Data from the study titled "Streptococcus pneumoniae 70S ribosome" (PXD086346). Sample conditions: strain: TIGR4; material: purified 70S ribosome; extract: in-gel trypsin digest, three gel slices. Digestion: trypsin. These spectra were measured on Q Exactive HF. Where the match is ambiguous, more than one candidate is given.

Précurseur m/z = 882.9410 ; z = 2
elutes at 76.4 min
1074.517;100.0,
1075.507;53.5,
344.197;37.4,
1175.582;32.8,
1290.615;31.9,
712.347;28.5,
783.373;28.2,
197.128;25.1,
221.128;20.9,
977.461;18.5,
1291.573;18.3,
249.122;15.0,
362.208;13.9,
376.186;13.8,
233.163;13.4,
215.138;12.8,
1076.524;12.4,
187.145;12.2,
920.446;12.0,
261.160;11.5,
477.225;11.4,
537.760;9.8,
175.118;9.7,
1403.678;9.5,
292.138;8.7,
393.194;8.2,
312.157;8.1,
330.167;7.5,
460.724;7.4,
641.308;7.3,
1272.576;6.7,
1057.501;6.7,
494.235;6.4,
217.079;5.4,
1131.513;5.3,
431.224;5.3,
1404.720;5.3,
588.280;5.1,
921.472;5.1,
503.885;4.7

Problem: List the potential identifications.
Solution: ITFLDTPGHAAFTSMR
Conf.: 0.99

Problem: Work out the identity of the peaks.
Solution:
y1 175.118
a2 187.145
b2-H2O 197.128
b2 215.138
internal TF-CO 221.128
internal FL-CO 233.163
internal TF 249.122
internal FL 261.160
internal LDT-H2O 312.157
internal LDT 330.167
b3-H2O 344.197
b3 362.208
internal FLD 376.186
y3 393.194
y8++ 460.724
y4 494.235
y10++ 537.760
y11++ 588.280
y5 641.308
y6 712.347
y7 783.373
y8 920.446
y9 977.461
y10-NH3 1057.501
y10 1074.517
y11 1175.582
y12-H2O 1272.576
y12 1290.615
y13 1403.678

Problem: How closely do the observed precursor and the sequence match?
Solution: By calculation the m/z is 882.9405, which means an error of +0.5 ppm.

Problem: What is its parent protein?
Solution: Translation initiation factor IF-2 (infB, Q97S57), residues 511 to 526.

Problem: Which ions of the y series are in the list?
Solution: y1, y3, y4, y5, y6, y7, y8, y9, y10, y11, y12 and y13.

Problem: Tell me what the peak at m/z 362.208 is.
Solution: The peak at m/z 362.208 comes from b3, that is, the first 3 residues (ITF), charge 1+.